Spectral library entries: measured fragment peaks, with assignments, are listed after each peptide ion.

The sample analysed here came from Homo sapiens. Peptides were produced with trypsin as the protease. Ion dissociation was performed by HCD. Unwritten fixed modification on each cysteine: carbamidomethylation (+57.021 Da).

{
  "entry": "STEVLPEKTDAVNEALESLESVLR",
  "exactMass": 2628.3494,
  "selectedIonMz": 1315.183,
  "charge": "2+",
  "mz": [129.102,171.076,175.118,189.086,227.102,229.117,240.133,300.117,318.128,355.196,389.201,399.185,417.195,431.212,456.243,474.302,494.258,502.283,512.269,530.280,571.268,642.307,741.374,803.458,932.500,937.496,1042.038,1045.583,1050.540,1100.554,1107.083,1116.619,1245.663,1359.704,1458.772,1529.810,1644.843,1745.884,1873.974,1875.010],
  "I": [163,149,200,146,217,83,107,668,905,424,275,214,999,87,89,180,78,121,131,131,119,123,232,340,171,116,89,152,677,112,142,339,149,511,175,435,280,431,160,88],
  "ann": ["","b2-H2O","y1","b2","internal PE","internal EV","","b3-H2O","b3","internal PEK","a4","b4-H2O","b4","","internal PEKT","y4","","a5","b5-H2O","b5","internal PEKTD","internal PEKTDA","","y7","y8","y17++","","y9","y19++","","y20++","y10","y11","y12","y13","y14","y15","y16","y17",""]
}
Chance of being right: 99%

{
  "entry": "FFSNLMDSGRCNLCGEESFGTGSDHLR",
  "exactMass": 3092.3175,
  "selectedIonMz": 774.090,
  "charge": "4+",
  "mz": [120.081,129.102,133.043,136.076,173.128,175.119,191.081,201.087,202.082,226.119,255.145,267.149,295.144,315.166,322.155,350.150,421.710,425.261,541.748,591.777,600.288,609.305,627.322,684.343,776.320,785.395,829.016,829.348,842.412,845.417,933.737,945.430,965.955,974.455,989.481,1076.512,1177.501,1199.570,1205.557,1243.029],
  "I": [999,72,119,237,76,85,163,89,205,127,106,737,254,136,207,201,92,149,68,74,940,77,66,245,68,156,85,144,531,80,116,70,95,97,178,181,78,368,85,83],
  "ann": ["imm. F","","imm. C(cam)","","","y1","","","internal SN","","","a2","b2","internal SNL","","","y8++","y3","","","","b5","y5","y6","","y7","y22+++","y22+++ M+1","y8","","y25+++","","","","y9","y10","y21++","","y11","y22++"]
}
Chance of being right: 99%